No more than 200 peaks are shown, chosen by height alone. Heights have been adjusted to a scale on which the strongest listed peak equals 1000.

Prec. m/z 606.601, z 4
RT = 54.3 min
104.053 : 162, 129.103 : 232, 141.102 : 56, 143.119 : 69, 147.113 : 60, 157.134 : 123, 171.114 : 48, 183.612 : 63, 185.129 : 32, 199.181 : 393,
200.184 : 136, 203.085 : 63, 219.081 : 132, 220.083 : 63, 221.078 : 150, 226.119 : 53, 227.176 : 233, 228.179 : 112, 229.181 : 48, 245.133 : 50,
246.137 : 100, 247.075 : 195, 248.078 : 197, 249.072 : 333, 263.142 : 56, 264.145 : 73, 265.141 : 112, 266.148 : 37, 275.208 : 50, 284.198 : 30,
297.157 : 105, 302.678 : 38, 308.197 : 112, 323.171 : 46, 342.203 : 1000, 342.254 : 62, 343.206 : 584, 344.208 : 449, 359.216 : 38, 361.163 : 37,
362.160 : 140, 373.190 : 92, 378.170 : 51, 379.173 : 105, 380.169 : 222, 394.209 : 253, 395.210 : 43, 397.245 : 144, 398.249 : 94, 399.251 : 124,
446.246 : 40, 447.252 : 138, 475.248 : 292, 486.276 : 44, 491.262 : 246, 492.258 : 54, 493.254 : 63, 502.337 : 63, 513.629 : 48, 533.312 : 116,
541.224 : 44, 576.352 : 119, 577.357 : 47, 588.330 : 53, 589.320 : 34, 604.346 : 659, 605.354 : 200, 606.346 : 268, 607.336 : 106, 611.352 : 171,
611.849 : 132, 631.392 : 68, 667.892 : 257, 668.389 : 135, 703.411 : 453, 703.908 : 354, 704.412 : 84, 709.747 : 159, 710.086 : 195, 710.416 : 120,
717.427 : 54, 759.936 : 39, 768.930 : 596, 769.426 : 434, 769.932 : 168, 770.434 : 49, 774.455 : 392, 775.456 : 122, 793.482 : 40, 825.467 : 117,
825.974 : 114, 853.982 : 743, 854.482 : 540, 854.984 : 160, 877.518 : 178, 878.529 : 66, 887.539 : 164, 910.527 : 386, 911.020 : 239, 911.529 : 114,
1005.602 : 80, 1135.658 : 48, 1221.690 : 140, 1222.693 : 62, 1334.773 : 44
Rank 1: APGAPPILGIMAISEKFVENLKK (probable) / PAGAPPILGIMAISEKFVENLKK (unlikely)
The order of two neighbouring residues is in doubt.
PTMs: none | Formula: C112H187N27O30S | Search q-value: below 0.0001 | Protein match: Conserved hypothetical archaeal protein (MMP0409, Q6M062) | Protein positions: 364-386 | Organism: Methanococcus maripaludis | Order taken from the database: A1-G3, S14-E15, F17-E19, N20-L21
What each peak is (first sequence): 147.113 y1 | 275.208 y2 | 502.337 y4 | 877.518 y7 | 1005.602 y8 | 1221.690 y10 | 611.352 y10 2+ | 1334.773 y11 | 667.892 y11 2+ | 703.411 y12 2+ | 768.930 y13 2+ | 825.467 y14 2+ | 853.982 y15 2+ | 910.527 y16 2+ | 709.747 y19 3+ | 226.119 b3 | 297.157 b4 | 394.209 b5 | 491.262 b6 | 604.346 b7 | 717.427 b8 | 774.455 b9 | 887.539 b10 | 129.103 y1-H2O | 141.102 a2 | 576.352 a7 | 143.119 int(LG-CO) | 157.134 int(AI-CO) | 171.114 int(LG) | 185.129 int(AI) | 199.181 int(IL-CO) | 203.085 int(MA) | 227.176 int(IL) | 245.133 int(IM) | 284.198 int(ILG) | 308.197 int(PPI) | 323.171 int(PGAP) | 373.190 int(GIMA) | 533.312 int(PGAPPI) | 104.053 M immonium | 200.184 int(IL-CO) isotope | 395.210 b5 isotope | 577.357 a7 isotope | 605.354 b7 isotope | 611.849 y10 2+ isotope | 668.389 y11 2+ isotope | 703.908 y12 2+ isotope | 704.412 y12 2+ 2nd isotope | 710.086 y19 3+ isotope | 710.416 y19 3+ 2nd isotope | 769.426 y13 2+ isotope | 769.932 y13 2+ 2nd isotope | 770.434 y13 2+ 3rd isotope | 775.456 b9 isotope | 825.974 y14 2+ isotope | 854.482 y15 2+ isotope | 854.984 y15 2+ 2nd isotope | 878.529 y7 isotope | 1222.693 y10 isotope

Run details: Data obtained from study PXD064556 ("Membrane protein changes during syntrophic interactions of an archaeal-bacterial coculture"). Species in the dataset: Nitratidesulfovibrio vulgaris str. Hildenborough and Methanococcus maripaludis S2. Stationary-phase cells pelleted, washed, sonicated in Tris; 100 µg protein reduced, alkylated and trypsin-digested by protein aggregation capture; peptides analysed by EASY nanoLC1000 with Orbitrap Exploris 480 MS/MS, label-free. Conditions of this sample: treatment: monoculture; material: whole cells; medium: CCMA medium, anaerobic, 37 °C; time: stationary phase. Cleaved with trypsin. The peptide ions were fragmented by HCD; the mass spectrometer was Orbitrap Exploris 480.